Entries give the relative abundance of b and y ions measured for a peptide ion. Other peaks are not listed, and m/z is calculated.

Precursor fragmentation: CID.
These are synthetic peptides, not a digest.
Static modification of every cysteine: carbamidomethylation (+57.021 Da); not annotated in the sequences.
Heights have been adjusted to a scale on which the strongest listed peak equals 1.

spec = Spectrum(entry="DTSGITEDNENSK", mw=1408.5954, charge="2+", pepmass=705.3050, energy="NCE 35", mz=np.array([217.082, 234.145, 304.114, 348.188, 361.135, 418.175, 468.699, 474.219, 477.230, 525.241, 553.752, 575.267, 591.273, 597.268, 647.792, 704.310, 706.300, 819.337, 835.343, 933.380, 936.391, 1049.475, 1062.422, 1106.496, 1176.465, 1193.528, 1263.497]), intensity=np.array([0.02, 0.02, 0.01, 0.05, 0.05, 0.01, 0.01, 0.29, 0.03, 0.01, 0.01, 0.09, 0.08, 0.27, 0.02, 0.01, 0.01, 0.03, 0.22, 0.01, 1.00, 0.06, 0.03, 0.08, 0.03, 0.04, 0.02]), annotation=["b2", "y2", "b3", "y3", "b4", "y7²⁺", "y8²⁺", "b5", "y4", "y9²⁺", "y10²⁺", "b6", "y5", "y11²⁺", "y12²⁺", "b7", "y6", "b8", "y7", "b9", "y8", "y9", "b10", "y10", "b11", "y11", "b12"])

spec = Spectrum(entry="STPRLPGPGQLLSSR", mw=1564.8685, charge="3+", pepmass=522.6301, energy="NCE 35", mz=np.array([175.095, 175.119, 189.087, 262.151, 278.166, 286.140, 288.179, 326.692, 349.183, 352.208, 355.203, 380.719, 403.730, 429.246, 432.240, 442.241, 457.756, 462.267, 496.270, 506.283, 552.812, 555.325, 562.825, 575.351, 609.354, 640.875, 652.870, 689.402, 696.386, 703.410, 709.399, 739.926, 760.431, 806.452, 857.484, 863.473, 914.505, 991.532, 1011.558, 1104.616]), intensity=np.array([0.01, 0.01, 0.06, 0.01, 0.01, 0.01, 0.01, 0.01, 0.06, 0.01, 0.01, 0.01, 0.01, 0.05, 0.01, 0.01, 0.01, 0.14, 0.04, 0.06, 0.11, 0.03, 0.01, 0.07, 0.06, 0.01, 0.01, 1.00, 0.01, 0.02, 0.02, 0.01, 0.01, 0.01, 0.01, 0.01, 0.01, 0.01, 0.01, 0.01]), annotation=["y3²⁺", "y1", "b2", "y2", "b5²⁺", "b3", "y5²⁺", "b6²⁺", "y3", "y6²⁺", "b7²⁺", "y7²⁺", "b8²⁺", "y8²⁺", "b9²⁺", "b4", "y9²⁺", "y4", "b10²⁺", "y10²⁺", "b11²⁺", "b5", "y11²⁺", "y5", "b12²⁺", "y12²⁺", "b13²⁺", "y13²⁺", "b14²⁺", "y6", "b7", "y14²⁺", "y7", "b8", "y8", "b9", "y9", "b10", "y10", "b11"])

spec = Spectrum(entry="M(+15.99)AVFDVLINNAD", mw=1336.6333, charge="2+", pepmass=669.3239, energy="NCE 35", mz=np.array([205.082, 219.080, 318.148, 319.125, 433.168, 465.217, 546.252, 580.244, 659.336, 679.312, 758.404, 792.396, 873.431, 905.480, 1019.523, 1020.500, 1119.568, 1133.566, 1190.605, 1204.603]), intensity=np.array([0.01, 0.01, 0.08, 0.04, 0.52, 0.06, 0.31, 0.09, 0.42, 0.26, 0.07, 0.38, 0.07, 1.00, 0.11, 0.10, 0.01, 0.06, 0.01, 0.01]), annotation=["y2", "b2", "b3", "y3", "y4", "b4", "y5", "b5", "y6", "b6", "y7", "b7", "y8", "b8", "b9", "y9", "y10", "b10", "y11", "b11"])

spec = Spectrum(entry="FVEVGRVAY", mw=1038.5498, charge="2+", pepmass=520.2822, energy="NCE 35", mz=np.array([182.081, 247.144, 253.118, 254.648, 283.158, 332.692, 352.187, 376.187, 394.227, 397.214, 429.745, 475.255, 508.288, 532.277, 565.309, 664.378, 688.378, 787.446, 793.420, 858.483, 892.489]), intensity=np.array([0.27, 0.22, 0.05, 0.01, 0.01, 0.01, 0.02, 0.43, 0.01, 0.05, 0.45, 0.12, 0.02, 0.02, 0.24, 1.00, 0.02, 0.06, 0.48, 0.55, 0.02]), annotation=["y1", "b2", "y2", "y4²⁺", "y5²⁺", "y6²⁺", "y3", "b3", "b7²⁺", "y7²⁺", "b8²⁺", "b4", "y4", "b5", "y5", "y6", "b6", "b7", "y7", "b8", "y8"])

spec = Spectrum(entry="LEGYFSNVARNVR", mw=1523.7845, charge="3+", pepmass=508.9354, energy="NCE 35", mz=np.array([175.119, 243.134, 272.669, 300.155, 308.188, 388.230, 414.744, 458.260, 463.219, 531.794, 544.331, 569.288, 610.287, 613.325, 615.369, 641.836, 697.319, 706.357, 714.437, 811.362]), intensity=np.array([0.01, 0.09, 0.01, 0.01, 0.01, 0.01, 0.01, 0.02, 0.01, 0.08, 0.01, 0.01, 0.01, 0.03, 0.01, 1.00, 0.01, 0.11, 0.01, 0.01]), annotation=["y1", "b2", "y4²⁺", "b3", "y5²⁺", "y3", "y7²⁺", "y8²⁺", "b4", "y9²⁺", "y4", "b10²⁺", "b5", "y10²⁺", "y5", "y11²⁺", "b6", "y12²⁺", "y6", "b7"])

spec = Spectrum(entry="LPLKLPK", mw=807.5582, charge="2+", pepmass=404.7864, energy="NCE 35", mz=np.array([147.113, 211.144, 243.176, 244.166, 283.207, 299.718, 324.228, 331.734, 348.244, 357.250, 452.323, 485.345, 565.407, 598.429, 662.460, 695.481]), intensity=np.array([0.02, 0.09, 0.01, 0.05, 0.01, 0.04, 0.03, 0.01, 1.00, 0.04, 0.05, 0.06, 0.07, 0.23, 0.03, 0.16]), annotation=["y1", "b2", "y4²⁺", "y2", "b5²⁺", "y5²⁺", "b3", "b6²⁺", "y6²⁺", "y3", "b4", "y4", "b5", "y5", "b6", "y6"])

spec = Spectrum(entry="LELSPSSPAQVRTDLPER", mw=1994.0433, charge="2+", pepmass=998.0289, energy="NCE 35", mz=np.array([304.162, 356.218, 401.214, 443.250, 514.298, 540.303, 557.304, 592.823, 627.335, 629.325, 641.349, 684.865, 714.367, 728.381, 730.373, 741.383, 776.908, 797.925, 811.420, 820.424, 846.452, 876.966, 882.457, 886.474, 941.487, 985.543, 1010.515, 1109.584, 1113.601, 1184.638, 1265.685, 1281.691, 1366.733, 1368.723, 1455.755, 1481.759, 1552.808, 1594.844, 1639.840, 1691.896, 1752.924, 1820.939, 1881.966]), intensity=np.array([0.01, 0.01, 0.05, 0.01, 0.61, 0.01, 0.01, 0.01, 0.01, 0.01, 0.03, 0.02, 0.01, 0.01, 0.03, 0.01, 0.07, 0.01, 0.02, 0.05, 0.01, 0.38, 0.01, 0.01, 0.01, 0.01, 0.01, 0.01, 0.01, 0.01, 0.04, 0.01, 0.01, 0.01, 0.01, 1.00, 0.01, 0.08, 0.01, 0.01, 0.01, 0.10, 0.01]), annotation=["y2", "b3", "y3", "b4", "y4", "b5", "y9²⁺", "y10²⁺", "b6", "y5", "y11²⁺", "y12²⁺", "b7", "y13²⁺", "y6", "b14²⁺", "y14²⁺", "b15²⁺", "b8", "y15²⁺", "b16²⁺", "y16²⁺", "b9", "y7", "y17²⁺", "y8", "b10", "b11", "y9", "y10", "b12", "y11", "b13", "y12", "y13", "b14", "y14", "b15", "y15", "b16", "y16", "b17", "y17"])

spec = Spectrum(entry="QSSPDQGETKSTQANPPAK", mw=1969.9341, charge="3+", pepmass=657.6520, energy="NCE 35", mz=np.array([216.098, 218.150, 299.171, 303.130, 315.203, 363.201, 400.183, 412.255, 457.241, 515.210, 521.288, 526.298, 571.812, 573.257, 597.336, 623.781, 636.333, 643.268, 664.844, 687.810, 700.290, 723.329, 725.394, 728.873, 780.350, 786.387, 826.442, 829.332, 834.913, 877.403, 878.429, 913.474, 921.945, 930.380, 1041.569, 1058.475, 1142.616, 1246.555, 1328.680]), intensity=np.array([0.08, 0.01, 0.01, 0.04, 0.06, 0.07, 0.02, 0.68, 0.06, 0.10, 0.31, 0.22, 0.74, 0.29, 0.58, 0.03, 0.16, 0.06, 0.32, 0.02, 0.01, 0.01, 0.49, 0.90, 0.04, 0.18, 0.22, 0.02, 1.00, 0.06, 0.92, 0.57, 0.13, 0.03, 0.10, 0.01, 0.01, 0.01, 0.01]), annotation=["b2", "y2", "y6²⁺", "b3", "y3", "y7²⁺", "b4", "y4", "y9²⁺", "b5", "y10²⁺", "y5", "y11²⁺", "b11²⁺", "y6", "b12²⁺", "y12²⁺", "b6", "y13²⁺", "b13²⁺", "b7", "b14²⁺", "y7", "y14²⁺", "b15²⁺", "y15²⁺", "y8", "b8", "y16²⁺", "b17²⁺", "y17²⁺", "y9", "y18²⁺", "b9", "y10", "b10", "y11", "b12", "y13"])

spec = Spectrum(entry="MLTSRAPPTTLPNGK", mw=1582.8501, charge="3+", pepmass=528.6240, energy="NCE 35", mz=np.array([204.134, 208.119, 245.132, 264.661, 295.160, 315.184, 318.177, 330.679, 346.180, 365.708, 379.205, 414.235, 415.230, 433.212, 462.761, 478.255, 498.280, 528.314, 576.330, 585.321, 589.313, 619.846, 629.362, 633.847, 660.350, 670.370, 690.869, 719.380, 726.912, 730.409, 757.403, 827.462, 854.455, 924.515, 955.503, 995.552, 1056.551, 1151.653, 1238.685]), intensity=np.array([0.01, 0.01, 0.19, 0.01, 0.01, 0.01, 0.01, 0.04, 0.03, 0.02, 0.09, 0.03, 0.12, 0.01, 0.17, 0.07, 0.06, 0.01, 0.07, 0.06, 0.03, 0.10, 0.07, 0.01, 0.16, 1.00, 0.01, 0.06, 0.18, 0.05, 0.01, 0.07, 0.01, 0.01, 0.01, 0.01, 0.01, 0.01, 0.01]), annotation=["y2", "y4²⁺", "b2", "y5²⁺", "b5²⁺", "y6²⁺", "y3", "b6²⁺", "b3", "y7²⁺", "b7²⁺", "y8²⁺", "y4", "b4", "y9²⁺", "b9²⁺", "y10²⁺", "y5", "y11²⁺", "b11²⁺", "b5", "y12²⁺", "y6", "b12²⁺", "b6", "y13²⁺", "b13²⁺", "b14²⁺", "y14²⁺", "y7", "b7", "y8", "b8", "y9", "b9", "y10", "b10", "y11", "y12"])

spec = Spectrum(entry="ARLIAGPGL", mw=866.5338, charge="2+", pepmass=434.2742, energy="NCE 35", mz=np.array([132.102, 189.123, 228.146, 263.179, 286.176, 291.690, 340.216, 341.230, 343.198, 368.727, 398.756, 414.235, 454.314, 525.351, 527.319, 582.372, 640.403, 679.425, 736.446, 796.504]), intensity=np.array([0.07, 0.01, 0.07, 0.01, 0.60, 0.01, 0.15, 0.07, 0.91, 0.50, 0.17, 0.63, 0.77, 1.00, 0.04, 0.62, 0.09, 0.01, 0.41, 0.01]), annotation=["y1", "y2", "b2", "b5²⁺", "y3", "b6²⁺", "b7²⁺", "b3", "y4", "b8²⁺", "y8²⁺", "y5", "b4", "b5", "y6", "b6", "y7", "b7", "b8", "y8"])

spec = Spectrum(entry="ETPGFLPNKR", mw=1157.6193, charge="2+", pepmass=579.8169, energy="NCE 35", mz=np.array([175.119, 231.098, 303.214, 385.172, 387.735, 416.245, 417.257, 464.772, 514.310, 515.296, 532.240, 627.394, 645.324, 742.377, 774.462, 831.484, 856.420, 928.536, 984.515]), intensity=np.array([0.01, 0.01, 0.01, 0.01, 0.02, 0.01, 0.01, 1.00, 0.14, 0.10, 0.01, 0.07, 0.01, 0.01, 0.02, 0.02, 0.01, 0.05, 0.01]), annotation=["y1", "b2", "y2", "b4", "y6²⁺", "y7²⁺", "y3", "y8²⁺", "y4", "y9²⁺", "b5", "y5", "b6", "b7", "y6", "y7", "b8", "y8", "b9"])

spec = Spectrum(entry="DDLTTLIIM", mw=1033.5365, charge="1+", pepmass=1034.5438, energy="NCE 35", mz=np.array([344.145, 376.226, 445.193, 489.311, 546.241, 590.358, 659.325, 691.406, 772.409, 804.490, 885.493]), intensity=np.array([0.01, 0.01, 0.01, 0.01, 0.01, 0.01, 0.29, 0.01, 1.00, 0.01, 0.95]), annotation=["b3", "y3", "b4", "y4", "b5", "y5", "b6", "y6", "b7", "y7", "b8"])

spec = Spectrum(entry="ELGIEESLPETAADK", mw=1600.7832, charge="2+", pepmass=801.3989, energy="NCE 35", mz=np.array([243.134, 262.140, 300.155, 333.177, 366.182, 404.214, 413.239, 466.240, 505.262, 530.761, 542.282, 595.283, 634.304, 651.825, 671.325, 680.336, 731.357, 736.878, 758.357, 844.441, 871.441, 931.473, 968.494, 1060.516, 1097.536, 1189.558, 1198.584, 1269.621, 1302.642, 1340.658, 1359.664, 1455.685, 1472.748]), intensity=np.array([0.01, 0.01, 0.03, 0.03, 0.01, 0.03, 0.03, 0.01, 0.05, 0.01, 0.03, 0.02, 0.01, 0.01, 0.05, 0.10, 1.00, 0.01, 0.06, 0.19, 0.16, 0.30, 0.01, 0.27, 0.01, 0.36, 0.01, 0.01, 0.01, 0.01, 0.05, 0.01, 0.01]), annotation=["b2", "y2", "b3", "y3", "y7²⁺", "y4", "b4", "y9²⁺", "y5", "y10²⁺", "b5", "y11²⁺", "y6", "y12²⁺", "b6", "y13²⁺", "y7", "y14²⁺", "b7", "y8", "b8", "y9", "b9", "y10", "b10", "y11", "b11", "b12", "y12", "b13", "y13", "b14", "y14"])